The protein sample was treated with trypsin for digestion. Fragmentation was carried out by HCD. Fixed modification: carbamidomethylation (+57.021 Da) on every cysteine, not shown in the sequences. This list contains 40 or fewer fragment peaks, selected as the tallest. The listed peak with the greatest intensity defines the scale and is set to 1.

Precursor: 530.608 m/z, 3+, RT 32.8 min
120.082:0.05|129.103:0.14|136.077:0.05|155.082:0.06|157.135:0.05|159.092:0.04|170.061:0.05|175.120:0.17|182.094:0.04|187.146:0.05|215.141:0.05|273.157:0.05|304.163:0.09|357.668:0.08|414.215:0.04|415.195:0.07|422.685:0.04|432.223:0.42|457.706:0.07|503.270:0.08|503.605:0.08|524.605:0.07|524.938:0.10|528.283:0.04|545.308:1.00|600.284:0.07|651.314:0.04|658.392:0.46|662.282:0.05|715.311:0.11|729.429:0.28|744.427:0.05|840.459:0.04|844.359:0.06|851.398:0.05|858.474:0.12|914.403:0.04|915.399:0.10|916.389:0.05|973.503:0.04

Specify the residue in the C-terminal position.
Arginine (R).

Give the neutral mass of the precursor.
Mass (neutral) 1588.802 Da, computed as (m/z − 1.00728) × 3.

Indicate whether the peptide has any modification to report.
Yep: oxidation on M5.

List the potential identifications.
QAAKM(+15.99)ADEAILQER (confidence 0.99)

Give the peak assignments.
- y4, 545.308
- y5, 658.392
- y3, 432.223
- y6, 729.429
- y1, 175.120
- y7, 858.474
- b7-NH3, 715.311
- prec-H2O^3 isotope, 524.938
- b9-NH3, 915.399
- y2, 304.163
- b7-H2O^2, 357.668
- b9-H2O^2, 457.706
- y3-NH3, 415.195
- b6-NH3, 600.284
- prec-H2O^3, 524.605
- b8-NH3, 844.359
- y4^2, 273.157
- b8-NH3^2, 422.685
- y8, 973.503
- b9-H2O, 914.403
- y3-H2O, 414.215
- y4-NH3, 528.283
- y7-H2O, 840.459
- b2-H2O, 182.094

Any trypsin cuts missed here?
Yes: after K4 (1 in all).